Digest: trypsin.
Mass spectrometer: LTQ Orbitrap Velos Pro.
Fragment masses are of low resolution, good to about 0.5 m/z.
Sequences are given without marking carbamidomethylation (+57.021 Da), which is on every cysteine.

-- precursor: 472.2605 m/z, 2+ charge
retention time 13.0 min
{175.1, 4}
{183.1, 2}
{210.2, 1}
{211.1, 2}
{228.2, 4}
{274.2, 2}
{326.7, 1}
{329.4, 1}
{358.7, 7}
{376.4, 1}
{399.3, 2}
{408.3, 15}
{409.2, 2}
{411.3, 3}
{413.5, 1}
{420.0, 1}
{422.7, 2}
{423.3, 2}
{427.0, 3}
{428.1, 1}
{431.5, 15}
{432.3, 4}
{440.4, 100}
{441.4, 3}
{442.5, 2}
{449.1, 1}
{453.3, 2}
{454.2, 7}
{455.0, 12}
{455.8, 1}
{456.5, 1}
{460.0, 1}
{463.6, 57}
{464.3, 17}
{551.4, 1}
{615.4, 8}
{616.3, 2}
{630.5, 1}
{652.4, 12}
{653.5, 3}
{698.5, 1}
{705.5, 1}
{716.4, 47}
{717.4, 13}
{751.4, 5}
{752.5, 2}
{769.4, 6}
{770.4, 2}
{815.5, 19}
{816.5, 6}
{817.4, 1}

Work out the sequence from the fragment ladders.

Precursor m/z = 472.2605, charge = 2+, neutral mass = 942.506 Da.

The y ladder begins at 19.018 (water plus a proton) and is read from the C-terminus:
y1 175.1: +156.1 = R
y2 274.2: +99.1 = V
y3 411.3: +137.1 = H
y5 615.4: +204.1 = possibly F + G, or G + M(+15.99)
y6 716.4: +101.0 = T
y7 815.5: +99.1 = V
From the end of the y ladder to the whole peptide (MH+): 128.0 = K/Q

b ions in order from the N-terminus, measured from a proton (1.007):
b2 228.2: +227.2 = possibly A + R, or K/Q + V, or L/I + N
b? 769.4: +541.2 = an unresolved gap
Remainder from the last b ion to MH+ minus water: 156.1 = R

From these steps alone: (K/Q)VT<gap 204.1>HVR.

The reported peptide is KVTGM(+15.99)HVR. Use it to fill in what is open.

204.1 = GM(+15.99) (calculated 204.057)
Calculated mass 942.507 Da; observed 942.506 Da.

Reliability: 99%
Matched peaks:
175.1: y1
211.1: b2-NH3
228.2: b2
274.2: y2
358.7: y6++
408.3: y7++
411.3: y3
463.6: precursor-H2O++
615.4: y5
616.3: y5 isotope
652.4: b6-H2O
653.5: b6-H2O isotope
716.4: y6
717.4: y6 isotope
751.4: b7-H2O
769.4: b7
770.4: b7 isotope
815.5: y7
816.5: y7 isotope